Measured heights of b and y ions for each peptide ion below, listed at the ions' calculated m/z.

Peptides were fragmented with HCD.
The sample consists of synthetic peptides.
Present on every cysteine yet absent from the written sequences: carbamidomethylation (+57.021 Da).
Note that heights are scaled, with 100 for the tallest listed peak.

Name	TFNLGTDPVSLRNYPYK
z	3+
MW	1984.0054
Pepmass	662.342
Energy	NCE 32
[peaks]
[147.11, 11] (y1)
[249.12, 44] (b2)
[310.18, 4] (y2)
[363.17, 29] (b3)
[407.23, 27] (y3)
[476.25, 3] (b4)
[520.78, 4] (y8^2)
[570.29, 3] (y4)
[618.84, 100] (y10^2)
[676.35, 9] (y11^2)
[726.88, 12] (y12^2)
[755.39, 85] (y13^2)
[811.93, 26] (y14^2)
[840.44, 5] (y6)
[868.95, 53] (y15^2)
[953.52, 5] (y7)
[1040.55, 17] (y8)
[1139.62, 2] (y9)
[1236.67, 28] (y10)
[1351.70, 4] (y11)
[1509.77, 1] (y13)
//

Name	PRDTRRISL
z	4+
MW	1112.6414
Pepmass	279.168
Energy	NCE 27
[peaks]
[127.58, 3] (b2^2)
[132.10, 8] (y1)
[185.10, 8] (b3^2)
[219.13, 6] (y2)
[254.16, 13] (b2)
[261.48, 17] (b6^3)
[299.18, 14] (b7^3)
[313.67, 6] (b5^2)
[328.19, 17] (b8^3)
[339.54, 3] (y8^3)
[369.19, 100] (b3)
[373.24, 30] (y6^2)
[391.72, 9] (b6^2)
[430.75, 9] (y7^2)
[448.26, 3] (b7^2)
[626.34, 2] (b5)
//

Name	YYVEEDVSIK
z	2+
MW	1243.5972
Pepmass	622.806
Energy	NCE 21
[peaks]
[147.11, 3] (y1)
[260.20, 1] (y2)
[327.13, 78] (b2)
[347.23, 6] (y3)
[426.20, 16] (b3)
[446.30, 3] (y4)
[459.74, 8] (y8^2)
[541.27, 6] (y9^2)
[555.24, 5] (b4)
[561.32, 5] (y5)
[684.29, 1] (b5)
[690.37, 12] (y6)
[799.31, 2] (b6)
[819.41, 46] (y7)
[898.38, 3] (b7)
[918.48, 100] (y8)
[1081.54, 9] (y9)
//

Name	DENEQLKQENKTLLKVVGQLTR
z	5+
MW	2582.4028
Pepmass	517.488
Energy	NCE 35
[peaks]
[175.12, 22] (y1)
[245.08, 13] (b2)
[276.17, 8] (y2)
[337.20, 1] (y6^2)
[359.12, 1] (b3)
[389.25, 11] (y3)
[450.78, 3] (y8^2)
[452.63, 1] (y12^3)
[490.64, 2] (y13^3)
[507.33, 3] (y9^2)
[517.31, 100] (y4)
[563.87, 3] (y10^2)
[574.33, 27] (y5)
[576.34, 5] (y15^3)
[614.39, 10] (y11^2)
[619.04, 2] (y16^3)
[656.74, 2] (y17^3)
[673.40, 17] (y6)
[699.42, 3] (y18^3)
[772.47, 9] (y7)
//

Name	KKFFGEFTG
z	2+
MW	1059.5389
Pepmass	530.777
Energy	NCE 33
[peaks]
[177.09, 100] (y2)
[257.20, 18] (b2)
[276.17, 3] (b4^2)
[324.16, 10] (y3)
[369.20, 5] (b6^2)
[404.27, 20] (b3)
[442.74, 11] (b7^2)
[493.26, 4] (b8^2)
[551.33, 14] (b4)
[608.36, 7] (b5)
[737.40, 55] (b6)
[884.47, 57] (b7)
[932.45, 5] (y8)
[985.51, 2] (b8)
//

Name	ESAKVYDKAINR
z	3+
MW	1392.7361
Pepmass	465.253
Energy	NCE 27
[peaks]
[175.12, 21] (y1)
[289.16, 26] (y2)
[301.19, 32] (y5^2)
[358.71, 11] (y6^2)
[402.25, 58] (y3)
[440.24, 21] (y7^2)
[473.28, 100] (y4)
[489.77, 32] (y8^2)
[553.82, 21] (y9^2)
[589.34, 37] (y10^2)
[601.38, 16] (y5)
[632.85, 21] (y11^2)
[716.40, 11] (y6)
[793.37, 11] (b7)
[879.47, 11] (y7)
[978.54, 5] (y8)
//

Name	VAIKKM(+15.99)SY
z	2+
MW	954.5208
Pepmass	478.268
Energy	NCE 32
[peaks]
[171.11, 70] (b2)
[182.08, 27] (y1)
[269.11, 18] (y2)
[284.20, 5] (b3)
[336.67, 8] (y5^2)
[344.21, 5] (b6^2)
[387.73, 12] (b7^2)
[393.21, 57] (y6^2)
[416.15, 9] (y3)
[428.73, 100] (y7^2)
[544.24, 44] (y4)
[672.34, 75] (y5)
[687.42, 6] (b6)
[774.45, 7] (b7)
[785.42, 71] (y6)
[856.46, 44] (y7)
//

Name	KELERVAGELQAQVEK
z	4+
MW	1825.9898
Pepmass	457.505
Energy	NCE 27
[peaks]
[147.11, 8] (y1)
[252.14, 1] (y4^2)
[258.14, 8] (b2)
[276.16, 9] (y2)
[287.66, 2] (y5^2)
[375.22, 17] (y3)
[413.74, 3] (b7^2)
[442.25, 12] (b8^2)
[443.25, 2] (y12^3)
[486.26, 10] (y13^3)
[503.28, 13] (y4)
[506.77, 100] (b9^2)
[563.32, 52] (b10^2)
[574.32, 45] (y5)
[627.35, 13] (b11^2)
[662.86, 4] (b12^2)
[702.38, 6] (y6)
[726.89, 1] (b13^2)
[1012.54, 4] (b9)
//

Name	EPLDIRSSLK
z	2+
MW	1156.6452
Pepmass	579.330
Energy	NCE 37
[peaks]
[147.11, 100] (y1)
[227.10, 7] (b2)
[260.20, 16] (y2)
[347.23, 4] (y3)
[352.23, 29] (y6^2)
[409.74, 7] (y7^2)
[434.26, 10] (y4)
[466.28, 8] (y8^2)
[514.81, 32] (y9^2)
[590.36, 35] (y5)
[703.45, 83] (y6)
[811.43, 4] (b7)
[818.47, 69] (y7)
[898.46, 4] (b8)
[931.56, 44] (y8)
[1011.55, 16] (b9)
[1028.61, 6] (y9)
//

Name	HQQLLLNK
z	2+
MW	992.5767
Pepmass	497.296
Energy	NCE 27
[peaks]
[147.11, 51] (y1)
[254.14, 8] (b4^2)
[261.16, 100] (y2)
[266.12, 77] (b2)
[310.68, 12] (b5^2)
[367.22, 3] (b6^2)
[374.24, 40] (y3)
[394.18, 20] (b3)
[428.77, 10] (y7^2)
[487.32, 20] (y4)
[507.27, 57] (b4)
[600.41, 15] (y5)
[620.35, 92] (b5)
[728.47, 45] (y6)
[733.44, 67] (b6)
[847.48, 25] (b7)
[856.53, 50] (y7)
//

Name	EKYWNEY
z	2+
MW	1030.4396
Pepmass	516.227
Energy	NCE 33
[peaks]
[182.08, 100] (y1)
[258.14, 7] (b2)
[311.12, 3] (y2)
[421.21, 13] (b3)
[425.17, 3] (y3)
[607.29, 7] (b4)
[611.25, 3] (y4)
[721.33, 6] (b5)
[850.37, 7] (b6)
//

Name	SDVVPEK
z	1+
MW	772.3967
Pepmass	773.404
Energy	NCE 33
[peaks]
[147.11, 9] (y1)
[203.07, 4] (b2)
[276.16, 8] (y2)
[302.13, 35] (b3)
[373.21, 100] (y3)
[401.20, 3] (b4)
[472.28, 6] (y4)
[571.34, 3] (y5)
//

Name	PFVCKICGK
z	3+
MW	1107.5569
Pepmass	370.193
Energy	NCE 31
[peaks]
[147.11, 16] (y1)
[204.13, 29] (y2)
[239.13, 3] (y4^2)
[245.13, 49] (b2)
[303.18, 4] (y5^2)
[316.66, 1] (b5^2)
[344.20, 20] (b3)
[364.16, 100] (y3)
[373.21, 3] (b6^2)
[383.19, 74] (y6^2)
[432.73, 51] (y7^2)
[477.25, 71] (y4)
[504.23, 10] (b4)
[506.26, 49] (y8^2)
[605.34, 56] (y5)
[632.32, 5] (b5)
[765.37, 90] (y6)
[864.44, 11] (y7)
//